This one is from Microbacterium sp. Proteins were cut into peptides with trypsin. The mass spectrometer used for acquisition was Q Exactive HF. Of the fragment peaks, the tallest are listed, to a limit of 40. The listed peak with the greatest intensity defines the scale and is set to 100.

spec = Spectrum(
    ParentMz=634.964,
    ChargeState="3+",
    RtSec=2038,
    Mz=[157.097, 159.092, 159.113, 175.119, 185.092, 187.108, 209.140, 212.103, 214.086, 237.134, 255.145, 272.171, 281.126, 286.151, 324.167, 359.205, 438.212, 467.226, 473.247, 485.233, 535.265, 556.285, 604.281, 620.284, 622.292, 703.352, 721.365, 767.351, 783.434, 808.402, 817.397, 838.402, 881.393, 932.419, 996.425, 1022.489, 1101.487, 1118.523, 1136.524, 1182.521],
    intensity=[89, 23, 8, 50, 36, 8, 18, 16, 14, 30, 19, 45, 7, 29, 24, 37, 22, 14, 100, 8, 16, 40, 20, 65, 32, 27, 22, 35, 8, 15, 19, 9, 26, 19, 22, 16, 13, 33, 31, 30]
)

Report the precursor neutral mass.
Taking the proton mass 1.00728 off the m/z and then multiplying by 3 gives 1901.870 Da.

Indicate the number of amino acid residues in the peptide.
17 amino acid residues.

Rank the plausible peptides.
{"SPNSVHVSVDNFM[Oxidation]NSPR": "confident"}

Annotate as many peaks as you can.
* 175.119 = y1
* 272.171 = y2
* 359.205 = y3
* 473.247 = y4
* 620.284 = y5
* 767.351 = y6
* 881.393 = y7
* 996.425 = y8
* 1182.521 = y10
* 185.092 = b2
* 485.233 = b5
* 622.292 = b6
* 721.365 = b7
* 808.402 = b8
* 1022.489 = b10
* 1136.524 = b11
* 255.145 = y2-NH3
* 556.285 = y5-CH4SO
* 817.397 = y7-CH4SO
* 932.419 = y8-CH4SO
* 281.126 = b3-H2O
* 467.226 = b5-H2O
* 604.281 = b6-H2O
* 703.352 = b7-H2O
* 1118.523 = b11-H2O
* 157.097 = a2
* 159.113 = internal SV-CO
* 187.108 = internal SV
* 209.140 = internal VH-CO
* 212.103 = internal PN
* 237.134 = internal VH
* 324.167 = internal SVH
* 438.212 = internal NSVH
* 535.265 = internal PNSVH

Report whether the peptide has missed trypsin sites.
None.

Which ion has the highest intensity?
Assignment for m/z 473.247: y4, i.e. the last 4 residues (NSPR), charge 1+.